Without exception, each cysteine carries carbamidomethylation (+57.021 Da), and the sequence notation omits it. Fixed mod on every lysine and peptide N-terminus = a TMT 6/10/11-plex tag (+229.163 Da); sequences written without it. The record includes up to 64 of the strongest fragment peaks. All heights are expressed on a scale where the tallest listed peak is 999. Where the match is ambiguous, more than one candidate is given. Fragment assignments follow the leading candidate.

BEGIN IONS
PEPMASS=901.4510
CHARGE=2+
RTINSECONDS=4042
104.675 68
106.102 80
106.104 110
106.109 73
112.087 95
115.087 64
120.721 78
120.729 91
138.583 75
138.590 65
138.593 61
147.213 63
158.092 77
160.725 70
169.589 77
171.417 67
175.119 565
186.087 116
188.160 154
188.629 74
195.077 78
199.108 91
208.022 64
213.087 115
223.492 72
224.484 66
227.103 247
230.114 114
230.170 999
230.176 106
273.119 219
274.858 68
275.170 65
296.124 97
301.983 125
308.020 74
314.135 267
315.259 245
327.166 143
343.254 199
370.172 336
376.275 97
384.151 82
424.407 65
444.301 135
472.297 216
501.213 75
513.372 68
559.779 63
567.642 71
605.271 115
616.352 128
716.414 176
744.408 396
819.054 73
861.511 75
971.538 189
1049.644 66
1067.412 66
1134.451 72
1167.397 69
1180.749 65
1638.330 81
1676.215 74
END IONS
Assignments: y1 (175.119), y5 (605.271), b1 (343.254), b2 (472.297), b4 (616.352), b5 (744.408), b7 (971.538), y1-NH3 (158.092), y2-NH3 (273.119), y3-NH3 (370.172), y4-NH3 (501.213), a1 (315.259), a2 (444.301), a5 (716.414), internal PES-H2O (296.124), internal PES (314.135), immonium R-NH3 (112.087), intact tag (230.170)
Top candidate: LESGQINPESMPDR
Probability correct: 99%
PTMs: only the fixed ones
Formula: C72[13C]4H125N20[15N]O27S
Precursor mass error: -0.3 ppm
Backbone bonds with an ion: 7 of 13
Precursor neutral mass: 1800.887 Da
Order taken from the database: S3-G4, I6-N7, P8-E9, S10-D13

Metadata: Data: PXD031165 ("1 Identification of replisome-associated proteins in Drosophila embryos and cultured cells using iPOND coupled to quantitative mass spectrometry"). The sample was prepared from Drosophila melanogaster. Conditions of this sample: material: whole embryos; time: 3-5 h after egg laying (post-MZT); extract: iPOND streptavidin pull-down of EdU-labelled nascent chromatin; multiplexed conditions: EdU pulse and thymidine chase replicates. The sample was digested using trypsin. Note that fragmentation was by HCD.